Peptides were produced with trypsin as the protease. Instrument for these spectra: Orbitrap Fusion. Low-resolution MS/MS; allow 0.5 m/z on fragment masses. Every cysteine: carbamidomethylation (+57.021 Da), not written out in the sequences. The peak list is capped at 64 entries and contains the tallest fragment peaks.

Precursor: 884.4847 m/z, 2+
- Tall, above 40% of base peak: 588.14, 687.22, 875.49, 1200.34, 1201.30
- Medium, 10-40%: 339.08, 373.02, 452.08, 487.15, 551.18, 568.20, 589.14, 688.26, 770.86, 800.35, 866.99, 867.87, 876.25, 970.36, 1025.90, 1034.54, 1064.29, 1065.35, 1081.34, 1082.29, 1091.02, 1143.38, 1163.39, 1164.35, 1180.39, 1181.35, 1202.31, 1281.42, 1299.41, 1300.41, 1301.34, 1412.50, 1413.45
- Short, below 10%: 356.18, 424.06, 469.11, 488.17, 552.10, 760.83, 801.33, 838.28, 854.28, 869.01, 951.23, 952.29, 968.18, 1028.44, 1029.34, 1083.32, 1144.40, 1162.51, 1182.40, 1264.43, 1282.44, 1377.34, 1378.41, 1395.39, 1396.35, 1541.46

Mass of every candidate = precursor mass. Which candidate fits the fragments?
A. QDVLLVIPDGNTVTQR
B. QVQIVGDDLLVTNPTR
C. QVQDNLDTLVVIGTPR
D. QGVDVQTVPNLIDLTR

B: QVQIVGDDLLVTNPTR. b and y ions with a match: 2 for A, 19 for B, 6 for C and 1 for D.

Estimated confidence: very high, 99%
Fragment annotation: 373.02 -> y3, 487.15 -> y4, 588.14 -> y5, 687.22 -> y6, 800.35 -> y7, 1028.44 -> y9, 1143.38 -> y10, 1200.34 -> y11, 1299.41 -> y12, 1412.50 -> y13, 770.86 -> y14^2, 568.20 -> b5, 968.18 -> b9, 1081.34 -> b10, 1180.39 -> b11, 1281.42 -> b12, 1395.39 -> b13, 339.08 -> b3-NH3, 452.08 -> b4-NH3, 551.18 -> b5-NH3, 838.28 -> b8-NH3, 951.23 -> b9-NH3, 1064.29 -> b10-NH3, 1162.51 -> b11-H2O, 1163.39 -> b11-NH3, 1264.43 -> b12-NH3, 1377.34 -> b13-H2O, 875.49 -> precursor-H2O^2, 488.17 -> y4+i, 589.14 -> y5+i, 688.26 -> y6+i, 801.33 -> y7+i, 1065.35 -> b10-NH3+i, 1082.29 -> b10+i, 1144.40 -> y10+i, 1164.35 -> b11-NH3+i, 1181.35 -> b11+i, 1201.30 -> y11+i, 1282.44 -> b12+i, 1300.41 -> y12+i, 1396.35 -> b13+i, 1413.45 -> y13+i